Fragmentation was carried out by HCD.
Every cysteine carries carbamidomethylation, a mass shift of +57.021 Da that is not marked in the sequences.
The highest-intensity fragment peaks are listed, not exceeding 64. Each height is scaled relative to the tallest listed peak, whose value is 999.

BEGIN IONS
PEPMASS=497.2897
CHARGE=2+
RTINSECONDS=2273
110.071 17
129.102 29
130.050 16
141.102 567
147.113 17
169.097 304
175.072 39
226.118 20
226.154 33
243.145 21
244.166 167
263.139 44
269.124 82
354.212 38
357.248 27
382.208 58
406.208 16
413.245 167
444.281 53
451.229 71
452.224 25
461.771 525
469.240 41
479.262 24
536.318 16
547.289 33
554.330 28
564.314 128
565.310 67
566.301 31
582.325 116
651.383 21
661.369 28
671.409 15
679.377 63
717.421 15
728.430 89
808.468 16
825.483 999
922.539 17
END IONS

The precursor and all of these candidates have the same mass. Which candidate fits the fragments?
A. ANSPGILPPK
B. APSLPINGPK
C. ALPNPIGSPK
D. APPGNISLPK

Select D (APPGNISLPK).

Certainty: 99%
Annotation: 129.102 [y1-H2O] | 141.102 [a2] | 147.113 [y1] | 169.097 [b2] | 226.154 [y2-H2O] | 244.166 [y2] | 269.124 [internal PGN] | 357.248 [y3] | 382.208 [internal PGNI] | 413.245 [y8^2] | 444.281 [y4] | 461.771 [y9^2] | 469.240 [internal PGNIS] | 479.262 [internal PPGNI] | 582.325 [internal PGNISL] | 671.409 [y6] | 728.430 [y7] | 825.483 [y8] | 922.539 [y9]